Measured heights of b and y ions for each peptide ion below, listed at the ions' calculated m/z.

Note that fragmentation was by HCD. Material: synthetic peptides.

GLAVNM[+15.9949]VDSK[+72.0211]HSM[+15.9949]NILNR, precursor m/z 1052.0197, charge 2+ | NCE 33
171.11	43	b2
175.12	44	y1
242.15	100	b3
289.16	29	y2
341.22	21	b4
402.25	41	y3
515.33	10	y4
629.37	15	y5
644.33	10	y10²⁺
863.44	32	y7
881.91	11	y14²⁺
931.45	17	y15²⁺
964.96	19	b17²⁺
966.97	11	y16²⁺
1000.50	45	y8
1200.62	16	y9
1240.60	18	b11
1287.65	23	y10
1402.67	43	y11
1501.74	16	y12
1762.82	11	y14

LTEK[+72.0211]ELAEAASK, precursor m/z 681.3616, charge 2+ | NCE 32
147.11	50	y1
215.14	35	b2
234.14	41	y2
305.18	25	y3
344.18	9	b3
376.22	47	y4
409.72	3	y8²⁺
429.23	2	b7²⁺
505.26	43	y5
509.77	27	y9²⁺
529.27	1	b9²⁺
544.30	15	b4
564.79	2	b10²⁺
574.30	17	y10²⁺
576.30	79	y6
608.31	29	b11²⁺
624.82	17	y11²⁺
673.34	9	b5
689.38	85	y7
786.42	11	b6
818.43	100	y8
857.46	4	b7
986.50	1	b8
1018.54	47	y9
1147.58	46	y10
1248.63	14	y11

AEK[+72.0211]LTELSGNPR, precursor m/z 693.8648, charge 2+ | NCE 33
175.12	17	y1
201.09	8	b2
272.17	13	y2
386.21	2	y3
401.20	53	b3
443.24	14	y4
514.29	5	b4
530.27	33	y5
615.33	2	b5
643.35	29	y6
744.38	1	b6
772.39	31	y7
857.46	2	b7
873.44	100	y8
986.53	63	y9
1186.64	14	y10